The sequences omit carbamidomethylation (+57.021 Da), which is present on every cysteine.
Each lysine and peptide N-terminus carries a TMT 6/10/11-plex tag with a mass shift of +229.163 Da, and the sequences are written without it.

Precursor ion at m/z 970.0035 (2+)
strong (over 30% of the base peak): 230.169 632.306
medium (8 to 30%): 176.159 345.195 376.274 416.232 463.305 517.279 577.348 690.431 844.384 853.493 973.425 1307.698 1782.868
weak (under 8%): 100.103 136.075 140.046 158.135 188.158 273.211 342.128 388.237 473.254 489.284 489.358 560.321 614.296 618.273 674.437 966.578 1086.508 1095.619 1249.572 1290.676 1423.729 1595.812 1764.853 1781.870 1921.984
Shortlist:
1. DATDPDELYINSK (99%)
PTMs: only the fixed ones | Chemical formula: C79[13C]8H137N17[15N]2O30 | Calculated mass: 1937.9988 Da | Explained intensity: 83% | Cleavages seen: 11 of 12 | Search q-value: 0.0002 | Species: Nematostella vectensis | Precursor neutral mass: 1937.992 Da | Stretches of unproven order: P5-D6
Interpreted peaks: Y immonium 136.08; whole tag 230.17; int PDE 342.13; b1 345.20; y1 376.27; a2 388.24; b2 416.23; y2 463.31; a3 489.28; b3 517.28; y3-NH3 560.32; y3 577.35; b4-H2O 614.30; int PDELY 618.27; b4 632.31; y4 690.43; b6 844.38; y5 853.49; y6 966.58; b7 973.43; b8 1086.51; y7 1095.62; b9 1249.57; y9-NH3 1290.68; y9 1307.70

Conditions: The origin of the sample is Nematostella vectensis. The sample: material: decellularized mesoglea (extracellular matrix). The proteins underwent trypsin digestion. These spectra were measured on Q Exactive.